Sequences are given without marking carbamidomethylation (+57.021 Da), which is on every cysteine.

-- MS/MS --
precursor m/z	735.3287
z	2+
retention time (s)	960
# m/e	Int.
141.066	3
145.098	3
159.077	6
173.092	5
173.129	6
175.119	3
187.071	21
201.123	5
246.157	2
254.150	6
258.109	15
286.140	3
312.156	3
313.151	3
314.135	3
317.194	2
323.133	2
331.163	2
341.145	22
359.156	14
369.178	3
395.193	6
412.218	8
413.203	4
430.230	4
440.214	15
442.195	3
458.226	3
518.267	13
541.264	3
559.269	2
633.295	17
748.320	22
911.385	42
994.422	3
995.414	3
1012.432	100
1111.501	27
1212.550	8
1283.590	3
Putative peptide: GEATVTYDDSNAAR (very strong, 99%)
PTMs: none
Intensity explained: 89%
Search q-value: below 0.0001
Order taken from the database: G1-E2, S10-N11
Fragment assignments:
1012.432 → y9
911.385 → y8
1111.501 → y10
341.145 → b4-H2O
748.320 → y7
187.071 → b2
633.295 → y6
440.214 → b5-H2O
258.109 → b3
359.156 → b4
518.267 → y5
1212.550 → y11
173.129 → int TV-CO
159.077 → a2
201.123 → int TV
173.092 → int AT
430.230 → a5
175.119 → y1
1283.590 → y12
541.264 → b6-H2O
458.226 → b5
145.098 → int AT-CO
995.414 → y9-NH3
994.422 → y9-H2O
246.157 → y2
559.269 → b6
317.194 → y3
331.163 → a4

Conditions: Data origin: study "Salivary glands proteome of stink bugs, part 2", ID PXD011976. The sample material stems from Nezara viridula. Protease for the digest: trypsin. Source instrument: Q Exactive Plus.